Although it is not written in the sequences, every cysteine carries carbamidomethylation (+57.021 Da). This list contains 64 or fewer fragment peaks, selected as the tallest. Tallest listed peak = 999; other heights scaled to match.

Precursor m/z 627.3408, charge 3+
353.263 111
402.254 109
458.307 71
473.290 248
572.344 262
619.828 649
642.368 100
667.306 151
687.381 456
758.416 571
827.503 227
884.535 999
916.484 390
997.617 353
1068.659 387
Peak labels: 473.290 is y4 | 572.344 is y5 | 687.381 is y6 | 758.416 is y7 | 916.484 is y9 | 619.828 is y12^2 | 642.368 is b6
Proposed sequence: GPIIFNPPQSAADVAQVR
Probability correct: 0.90
Close rivals: none close
PTMs: none
Calculated mass: 1878.9952 Da
Error: +2.9 ppm
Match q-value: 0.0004
Order not fixed by the main ion series: G1-N6, P7-Q9, S10-A11, A15-R18

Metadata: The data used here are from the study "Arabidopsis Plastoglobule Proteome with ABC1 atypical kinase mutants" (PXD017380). The sample material stems from Arabidopsis thaliana. Conditions of this sample: strain: Col-0; time: 2.5 weeks growth; medium: soil, 16 hour photoperiod. Enzymatic digestion was performed using trypsin. The spectra were recorded on Q Exactive.